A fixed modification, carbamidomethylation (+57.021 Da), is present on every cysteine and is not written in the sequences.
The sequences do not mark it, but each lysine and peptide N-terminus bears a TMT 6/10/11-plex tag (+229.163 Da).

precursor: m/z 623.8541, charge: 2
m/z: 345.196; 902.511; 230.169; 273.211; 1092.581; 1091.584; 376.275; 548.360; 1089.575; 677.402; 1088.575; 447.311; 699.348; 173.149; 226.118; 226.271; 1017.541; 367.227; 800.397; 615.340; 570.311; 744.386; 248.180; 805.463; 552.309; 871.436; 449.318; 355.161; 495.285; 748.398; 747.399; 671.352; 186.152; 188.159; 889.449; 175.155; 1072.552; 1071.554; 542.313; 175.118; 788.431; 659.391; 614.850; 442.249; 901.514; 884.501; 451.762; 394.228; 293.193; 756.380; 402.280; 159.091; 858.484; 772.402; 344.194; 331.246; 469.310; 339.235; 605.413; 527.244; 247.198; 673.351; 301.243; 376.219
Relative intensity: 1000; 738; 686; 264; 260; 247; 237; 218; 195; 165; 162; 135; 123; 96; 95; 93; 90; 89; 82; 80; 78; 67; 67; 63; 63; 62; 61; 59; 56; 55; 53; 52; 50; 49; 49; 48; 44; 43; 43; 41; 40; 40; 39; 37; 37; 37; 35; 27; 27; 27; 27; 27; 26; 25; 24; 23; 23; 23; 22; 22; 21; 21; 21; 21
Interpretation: DPQETAK (firm)
PTMs: only the fixed ones
Matched intensity: 62%
Bond coverage: 6 of 6
From protein: Major vault protein (MVP, Q14764)
Location: 554-560
Measured neutral mass: 1245.694 Da
Order taken from the database: none
Peak labels: y1 +K = 376.275 | y2 +A = 447.311 | y3 +T = 548.360 | y4 +E = 677.402 | y5 +Q = 805.463 | y6 +P = 902.511 | y6^2+ = 451.762 | b1 +D = 345.196 | b2 +P = 442.249 | b3 +Q = 570.311 | b4 +E = 699.348 | b5 +T = 800.397 | b6 +A = 871.436 | y4-H2O = 659.391 | y5-NH3 = 788.431 | y5-H2O^2+ = 394.228 | y6-H2O = 884.501 | a3 = 542.313 | a4 = 671.352 | a5 = 772.402 | p-H2O^2+ = 614.850 | p-NH3^2+ = 615.340 | internal-PQ = 226.118 | internal-PQE = 355.161 | internal-PQETA = 527.244 | intact tag = 230.169

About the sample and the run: The sample material stems from Homo sapiens. The sample: strain: SaOS-2; material: osteosarcoma cells; tmt mix: MST4 overexpression and empty vector control, three replicates each. Proteolytic enzyme: trypsin. Mass spectrometer Orbitrap Fusion, fragmentation HCD.